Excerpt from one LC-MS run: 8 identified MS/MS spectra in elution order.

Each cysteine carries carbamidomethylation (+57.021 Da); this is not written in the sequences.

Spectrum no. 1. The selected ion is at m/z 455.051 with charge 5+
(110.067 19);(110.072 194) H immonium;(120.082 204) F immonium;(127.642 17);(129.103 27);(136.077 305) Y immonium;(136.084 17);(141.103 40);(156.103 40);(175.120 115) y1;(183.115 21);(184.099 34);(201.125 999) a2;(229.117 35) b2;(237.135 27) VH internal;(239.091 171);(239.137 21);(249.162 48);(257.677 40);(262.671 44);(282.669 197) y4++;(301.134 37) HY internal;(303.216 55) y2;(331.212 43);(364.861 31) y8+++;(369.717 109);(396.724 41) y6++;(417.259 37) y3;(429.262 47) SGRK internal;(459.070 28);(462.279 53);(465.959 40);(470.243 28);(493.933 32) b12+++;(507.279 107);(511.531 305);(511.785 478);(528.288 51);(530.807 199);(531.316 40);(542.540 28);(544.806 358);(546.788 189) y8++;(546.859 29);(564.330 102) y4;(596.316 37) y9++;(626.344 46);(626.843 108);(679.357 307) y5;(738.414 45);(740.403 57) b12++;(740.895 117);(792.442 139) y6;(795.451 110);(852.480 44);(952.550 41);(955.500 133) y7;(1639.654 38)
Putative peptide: DISGRKLFYVHYIDFNKR (prob. 0.99)

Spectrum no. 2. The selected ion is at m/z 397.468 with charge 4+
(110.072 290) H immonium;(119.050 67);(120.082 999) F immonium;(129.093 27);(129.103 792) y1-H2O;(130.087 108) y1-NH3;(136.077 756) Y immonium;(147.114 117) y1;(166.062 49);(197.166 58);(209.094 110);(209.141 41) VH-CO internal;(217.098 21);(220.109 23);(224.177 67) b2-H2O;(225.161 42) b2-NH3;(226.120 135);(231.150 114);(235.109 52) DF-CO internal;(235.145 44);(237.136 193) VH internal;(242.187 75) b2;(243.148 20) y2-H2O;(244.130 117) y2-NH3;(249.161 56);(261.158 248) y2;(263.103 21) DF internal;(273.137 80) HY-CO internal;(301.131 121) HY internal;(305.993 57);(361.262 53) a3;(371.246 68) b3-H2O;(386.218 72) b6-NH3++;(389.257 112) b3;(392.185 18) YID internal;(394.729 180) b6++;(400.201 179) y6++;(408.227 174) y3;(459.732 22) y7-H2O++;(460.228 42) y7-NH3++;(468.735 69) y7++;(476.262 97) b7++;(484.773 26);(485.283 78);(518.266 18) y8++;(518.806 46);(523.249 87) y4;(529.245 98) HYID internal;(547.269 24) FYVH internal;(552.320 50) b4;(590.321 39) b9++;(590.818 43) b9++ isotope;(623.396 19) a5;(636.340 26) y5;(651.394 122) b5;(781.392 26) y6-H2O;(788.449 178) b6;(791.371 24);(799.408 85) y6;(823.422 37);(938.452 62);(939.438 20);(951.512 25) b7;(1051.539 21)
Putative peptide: KLFYVHYIDFNK (prob. 0.99)

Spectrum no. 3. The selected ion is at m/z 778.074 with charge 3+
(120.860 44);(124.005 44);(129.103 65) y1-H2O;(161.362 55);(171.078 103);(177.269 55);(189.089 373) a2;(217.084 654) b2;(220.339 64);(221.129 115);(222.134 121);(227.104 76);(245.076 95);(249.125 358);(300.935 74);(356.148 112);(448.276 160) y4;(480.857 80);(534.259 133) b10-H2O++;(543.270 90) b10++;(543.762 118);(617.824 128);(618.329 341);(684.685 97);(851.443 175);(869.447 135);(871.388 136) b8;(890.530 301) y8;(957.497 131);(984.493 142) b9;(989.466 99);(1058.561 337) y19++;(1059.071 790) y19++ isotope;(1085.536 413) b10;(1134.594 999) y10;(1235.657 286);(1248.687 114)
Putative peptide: SESGERPQITIN[Deamidated]EISEITSIK (prob. 0.90)

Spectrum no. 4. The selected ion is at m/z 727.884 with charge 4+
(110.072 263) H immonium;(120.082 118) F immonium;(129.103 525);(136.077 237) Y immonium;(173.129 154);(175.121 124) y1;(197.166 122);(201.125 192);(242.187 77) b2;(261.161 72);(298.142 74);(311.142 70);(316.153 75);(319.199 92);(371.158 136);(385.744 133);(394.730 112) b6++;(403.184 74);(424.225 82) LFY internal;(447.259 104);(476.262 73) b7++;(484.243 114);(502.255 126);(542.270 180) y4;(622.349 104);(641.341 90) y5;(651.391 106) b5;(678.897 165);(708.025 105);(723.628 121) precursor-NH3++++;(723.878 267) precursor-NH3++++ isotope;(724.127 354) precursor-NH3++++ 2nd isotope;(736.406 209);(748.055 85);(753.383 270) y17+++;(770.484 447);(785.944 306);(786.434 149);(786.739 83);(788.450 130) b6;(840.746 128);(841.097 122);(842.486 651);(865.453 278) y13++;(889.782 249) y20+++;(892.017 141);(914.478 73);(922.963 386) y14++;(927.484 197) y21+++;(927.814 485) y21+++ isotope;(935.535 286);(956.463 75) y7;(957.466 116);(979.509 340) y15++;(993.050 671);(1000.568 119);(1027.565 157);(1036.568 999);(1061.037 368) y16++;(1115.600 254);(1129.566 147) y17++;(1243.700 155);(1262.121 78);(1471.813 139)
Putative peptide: KLFYVHYIDFNKRLDEWVTHER (prob. 0.99)

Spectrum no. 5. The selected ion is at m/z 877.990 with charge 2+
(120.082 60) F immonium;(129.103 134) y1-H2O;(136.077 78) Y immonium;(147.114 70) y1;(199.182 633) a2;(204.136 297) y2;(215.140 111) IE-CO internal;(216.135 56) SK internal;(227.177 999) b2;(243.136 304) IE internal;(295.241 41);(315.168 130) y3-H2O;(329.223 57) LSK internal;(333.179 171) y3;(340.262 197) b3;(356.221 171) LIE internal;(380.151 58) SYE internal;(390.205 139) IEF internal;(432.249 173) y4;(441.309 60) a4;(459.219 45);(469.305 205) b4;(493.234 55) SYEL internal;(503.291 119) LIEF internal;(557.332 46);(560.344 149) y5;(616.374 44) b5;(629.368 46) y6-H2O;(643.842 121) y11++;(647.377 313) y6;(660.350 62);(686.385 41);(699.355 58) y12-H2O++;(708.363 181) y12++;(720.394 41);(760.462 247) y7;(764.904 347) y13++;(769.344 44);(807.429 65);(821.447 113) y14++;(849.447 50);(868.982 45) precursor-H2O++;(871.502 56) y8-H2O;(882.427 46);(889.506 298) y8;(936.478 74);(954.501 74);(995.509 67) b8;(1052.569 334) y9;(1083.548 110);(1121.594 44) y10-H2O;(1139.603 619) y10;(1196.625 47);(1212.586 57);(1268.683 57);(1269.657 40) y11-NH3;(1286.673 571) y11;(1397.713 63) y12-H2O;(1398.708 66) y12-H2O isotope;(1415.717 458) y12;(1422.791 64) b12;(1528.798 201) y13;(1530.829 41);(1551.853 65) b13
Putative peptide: LLIEFSYELSKVEGK (prob. 0.99)

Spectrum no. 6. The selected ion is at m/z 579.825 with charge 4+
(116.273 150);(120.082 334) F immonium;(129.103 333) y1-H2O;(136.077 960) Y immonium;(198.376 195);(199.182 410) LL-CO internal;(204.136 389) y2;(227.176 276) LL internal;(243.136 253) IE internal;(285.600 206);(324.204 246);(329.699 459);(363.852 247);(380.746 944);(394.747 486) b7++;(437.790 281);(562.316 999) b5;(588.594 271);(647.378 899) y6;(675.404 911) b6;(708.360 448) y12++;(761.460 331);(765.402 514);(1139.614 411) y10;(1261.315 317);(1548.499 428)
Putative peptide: RGYGKLLIEFSYELSKVEGK (prob. 0.90)

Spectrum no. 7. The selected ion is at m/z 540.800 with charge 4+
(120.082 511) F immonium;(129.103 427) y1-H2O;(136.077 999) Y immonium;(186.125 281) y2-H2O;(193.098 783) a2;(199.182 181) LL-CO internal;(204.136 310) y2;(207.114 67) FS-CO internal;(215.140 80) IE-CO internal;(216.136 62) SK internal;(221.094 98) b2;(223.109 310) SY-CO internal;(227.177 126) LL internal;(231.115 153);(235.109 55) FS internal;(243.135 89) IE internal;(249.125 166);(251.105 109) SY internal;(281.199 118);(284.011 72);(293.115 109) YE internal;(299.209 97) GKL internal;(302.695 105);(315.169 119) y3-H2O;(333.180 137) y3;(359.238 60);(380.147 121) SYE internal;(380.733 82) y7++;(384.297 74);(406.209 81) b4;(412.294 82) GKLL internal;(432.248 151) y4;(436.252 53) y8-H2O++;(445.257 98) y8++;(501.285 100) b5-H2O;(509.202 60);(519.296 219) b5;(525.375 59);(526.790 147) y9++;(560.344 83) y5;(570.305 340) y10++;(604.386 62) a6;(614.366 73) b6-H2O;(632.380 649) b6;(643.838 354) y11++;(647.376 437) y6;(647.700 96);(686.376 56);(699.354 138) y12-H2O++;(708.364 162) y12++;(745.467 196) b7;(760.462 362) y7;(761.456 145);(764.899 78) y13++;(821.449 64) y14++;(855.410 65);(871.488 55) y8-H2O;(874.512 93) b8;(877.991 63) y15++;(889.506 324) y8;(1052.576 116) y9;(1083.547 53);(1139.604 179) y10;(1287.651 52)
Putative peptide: GYGKLLIEFSYELSKVEGK (prob. 0.99)

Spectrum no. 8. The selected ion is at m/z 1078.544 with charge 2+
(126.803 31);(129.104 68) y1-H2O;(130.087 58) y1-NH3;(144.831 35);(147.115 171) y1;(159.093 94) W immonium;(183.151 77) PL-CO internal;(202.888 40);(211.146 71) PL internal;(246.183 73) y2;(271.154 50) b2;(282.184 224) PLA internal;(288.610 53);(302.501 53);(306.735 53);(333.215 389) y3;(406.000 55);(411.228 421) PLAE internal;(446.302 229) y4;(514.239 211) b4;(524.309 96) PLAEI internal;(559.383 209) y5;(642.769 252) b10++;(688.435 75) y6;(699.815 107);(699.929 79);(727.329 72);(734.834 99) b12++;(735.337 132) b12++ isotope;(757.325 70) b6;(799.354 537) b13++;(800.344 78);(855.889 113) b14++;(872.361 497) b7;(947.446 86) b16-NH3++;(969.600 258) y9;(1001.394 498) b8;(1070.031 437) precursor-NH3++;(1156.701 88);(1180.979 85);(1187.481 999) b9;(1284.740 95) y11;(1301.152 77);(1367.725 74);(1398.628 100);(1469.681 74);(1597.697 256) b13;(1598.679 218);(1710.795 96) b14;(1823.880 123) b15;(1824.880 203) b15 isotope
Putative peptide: RNQDNEDEWPLAEILSVK (prob. 0.99)

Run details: The sample material stems from Homo sapiens. Proteins were proteolysed with trypsin. The fragmentation method was HCD.